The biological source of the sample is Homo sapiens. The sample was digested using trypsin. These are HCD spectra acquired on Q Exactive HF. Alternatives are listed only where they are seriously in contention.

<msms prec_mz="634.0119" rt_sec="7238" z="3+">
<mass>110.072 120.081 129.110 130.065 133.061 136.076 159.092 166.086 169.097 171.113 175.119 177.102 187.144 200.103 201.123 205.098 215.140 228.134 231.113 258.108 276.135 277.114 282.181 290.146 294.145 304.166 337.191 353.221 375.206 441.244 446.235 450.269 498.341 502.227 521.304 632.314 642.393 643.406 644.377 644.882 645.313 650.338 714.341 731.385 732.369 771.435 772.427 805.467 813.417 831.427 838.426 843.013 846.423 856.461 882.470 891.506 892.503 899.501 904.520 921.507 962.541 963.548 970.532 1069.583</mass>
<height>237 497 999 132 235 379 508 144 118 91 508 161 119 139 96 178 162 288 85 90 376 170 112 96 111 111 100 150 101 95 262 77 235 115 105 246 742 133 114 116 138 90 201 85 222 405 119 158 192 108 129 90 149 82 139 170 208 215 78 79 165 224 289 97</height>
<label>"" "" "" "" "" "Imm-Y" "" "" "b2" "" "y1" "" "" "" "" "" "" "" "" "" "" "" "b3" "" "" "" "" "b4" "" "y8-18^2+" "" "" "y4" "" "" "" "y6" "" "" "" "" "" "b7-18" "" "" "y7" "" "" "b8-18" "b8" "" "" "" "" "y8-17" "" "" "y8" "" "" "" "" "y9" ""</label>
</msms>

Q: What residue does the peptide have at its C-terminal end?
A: The residue is arginine (R).

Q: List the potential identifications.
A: PALAYESVVAQEGSPILR
Match confidence: 99%

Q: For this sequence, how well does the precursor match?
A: By calculation the m/z is 634.0107, which means an error of +1.9 ppm.

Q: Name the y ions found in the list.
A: y1, y4, y6, y7, y8 and y9.

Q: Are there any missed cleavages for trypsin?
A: No missed cleavages.